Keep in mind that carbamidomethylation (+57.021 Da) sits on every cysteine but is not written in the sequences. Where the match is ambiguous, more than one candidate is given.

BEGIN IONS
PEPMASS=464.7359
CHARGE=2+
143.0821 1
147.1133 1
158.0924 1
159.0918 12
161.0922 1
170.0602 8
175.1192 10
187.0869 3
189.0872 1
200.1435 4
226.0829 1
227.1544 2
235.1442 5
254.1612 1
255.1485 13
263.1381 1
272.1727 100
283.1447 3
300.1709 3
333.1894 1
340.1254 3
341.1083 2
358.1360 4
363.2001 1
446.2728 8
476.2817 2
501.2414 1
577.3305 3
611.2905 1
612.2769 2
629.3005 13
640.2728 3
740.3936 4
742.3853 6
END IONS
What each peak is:
- 158.09: y1-NH3
- 159.09: imm W
- 175.12: y1
- 254.16: y2-H2O
- 255.15: y2-NH3
- 272.17: y2
- 300.17: b2
- 358.14: int. QND
- 501.24: y4
- 611.29: y5-H2O
- 612.28: y5-NH3
- 629.30: y5
- 640.27: b5-NH3
- 742.39: y6
Candidates, best first: {"WIQNDPR": "very strong"}
Modified residues: none
Formula: C41H61N13O12
Theoretical neutral mass: 927.4563 Da
Mass error: +1.1 ppm
Matched intensity: 75%
Cleavages seen: 5 of 6
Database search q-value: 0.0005
From protein: WW domain-containing protein ZK1098.1 (prp-40, P34600)
Measured neutral mass: 927.457 Da
Order not fixed by the main ion series: N4-D5

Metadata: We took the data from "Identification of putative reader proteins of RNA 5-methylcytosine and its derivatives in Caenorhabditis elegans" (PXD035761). Species: Caenorhabditis elegans. Experimental condition: material: whole worm lysate, RNA bait pulldown; time: gravid adult; medium: NGM plates with E. coli HB101. Digested with trypsin. Acquisition instrument: Q Exactive. Multiply charged fragments may be listed at their singly charged m/z, since the data were charge-deconvoluted.